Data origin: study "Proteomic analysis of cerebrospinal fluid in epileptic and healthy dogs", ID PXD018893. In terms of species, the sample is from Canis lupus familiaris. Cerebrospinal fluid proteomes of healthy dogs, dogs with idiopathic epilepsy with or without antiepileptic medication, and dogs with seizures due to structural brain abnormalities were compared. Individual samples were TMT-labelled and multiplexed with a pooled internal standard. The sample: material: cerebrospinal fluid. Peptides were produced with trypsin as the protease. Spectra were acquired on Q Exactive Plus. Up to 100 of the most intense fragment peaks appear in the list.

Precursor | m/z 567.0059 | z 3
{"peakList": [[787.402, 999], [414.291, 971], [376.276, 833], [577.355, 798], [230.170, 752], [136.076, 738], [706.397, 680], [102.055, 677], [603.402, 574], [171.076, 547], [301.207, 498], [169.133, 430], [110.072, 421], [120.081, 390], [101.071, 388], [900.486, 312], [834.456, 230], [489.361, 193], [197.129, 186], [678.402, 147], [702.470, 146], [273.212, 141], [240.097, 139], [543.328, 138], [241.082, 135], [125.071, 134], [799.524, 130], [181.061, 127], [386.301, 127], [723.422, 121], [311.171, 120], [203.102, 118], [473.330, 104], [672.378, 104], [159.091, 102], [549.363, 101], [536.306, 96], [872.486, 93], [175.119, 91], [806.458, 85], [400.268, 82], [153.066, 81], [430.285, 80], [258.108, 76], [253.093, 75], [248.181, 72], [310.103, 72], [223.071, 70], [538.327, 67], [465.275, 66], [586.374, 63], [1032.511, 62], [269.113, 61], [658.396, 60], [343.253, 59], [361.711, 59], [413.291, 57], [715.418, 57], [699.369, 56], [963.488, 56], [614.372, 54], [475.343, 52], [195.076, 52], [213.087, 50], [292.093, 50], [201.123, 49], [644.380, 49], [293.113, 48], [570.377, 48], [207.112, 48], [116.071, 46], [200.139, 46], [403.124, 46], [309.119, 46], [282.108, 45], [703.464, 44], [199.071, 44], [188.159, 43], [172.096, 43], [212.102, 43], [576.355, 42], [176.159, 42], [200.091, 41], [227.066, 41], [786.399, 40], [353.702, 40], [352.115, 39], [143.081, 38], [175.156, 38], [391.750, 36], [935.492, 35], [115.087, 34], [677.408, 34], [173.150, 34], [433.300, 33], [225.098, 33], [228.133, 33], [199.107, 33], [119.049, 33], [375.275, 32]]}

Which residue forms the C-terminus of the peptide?
Lysine (K)

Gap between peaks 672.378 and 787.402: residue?
Spacing 115.024 -> aspartate (D), residue mass 115.027.

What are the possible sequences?
(tmt)-ALEEDLPVNIK(tmt)
Certainty: 0.99

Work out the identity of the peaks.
{"102.06": "imm E", "230.17": "tag ion", "273.21": "a1", "301.21": "b1", "311.17": "int PVN", "376.28": "y1", "386.30": "a2", "391.75": "y5-NH3^2", "400.27": "y5^2", "414.29": "b2", "489.36": "y2", "586.37": "y3-NH3", "603.40": "y3", "644.38": "a4", "672.38": "b4", "702.47": "y4", "787.40": "b5", "799.52": "y5", "872.49": "a6", "900.49": "b6"}

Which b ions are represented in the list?
b1, b2, b4, b5 and b6.